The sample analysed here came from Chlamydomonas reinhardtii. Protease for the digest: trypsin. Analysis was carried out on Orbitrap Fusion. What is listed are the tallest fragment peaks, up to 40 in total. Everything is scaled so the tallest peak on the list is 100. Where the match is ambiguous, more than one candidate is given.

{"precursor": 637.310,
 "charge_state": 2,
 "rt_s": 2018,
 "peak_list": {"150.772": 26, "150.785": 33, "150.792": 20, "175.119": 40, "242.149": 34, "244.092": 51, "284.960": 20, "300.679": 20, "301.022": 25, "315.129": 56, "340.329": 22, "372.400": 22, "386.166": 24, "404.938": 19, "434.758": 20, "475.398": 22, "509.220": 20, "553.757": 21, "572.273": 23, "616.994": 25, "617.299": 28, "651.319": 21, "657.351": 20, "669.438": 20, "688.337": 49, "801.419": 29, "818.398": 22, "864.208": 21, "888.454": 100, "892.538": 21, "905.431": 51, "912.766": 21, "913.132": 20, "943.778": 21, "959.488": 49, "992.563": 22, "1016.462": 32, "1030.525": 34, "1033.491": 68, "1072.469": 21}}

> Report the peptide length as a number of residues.
The peptide is 12 residues long.

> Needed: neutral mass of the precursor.
The expression (m/z − 1.00728) × 2 evaluates to 1272.605 Da.

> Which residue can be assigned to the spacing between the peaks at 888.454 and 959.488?
With a residue mass of 71.037, alanine (A) matches the gap of 71.034.

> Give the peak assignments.
175.12 is y1 +R, 617.30 is y5, 688.34 is y6 +A, 801.42 is y7 +L, 888.45 is y8 +S, 959.49 is y9 +A, 1030.53 is y10 +A, 244.09 is b2 +DQ, 315.13 is b3 +A, 386.17 is b4 +A

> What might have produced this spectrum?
{"DQAASLANAQER": "99%"}

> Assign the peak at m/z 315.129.
The peak at m/z 315.129 comes from b3, that is, the first 3 residues (DQA), charge 1+.

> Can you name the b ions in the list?
b2, b3 and b4.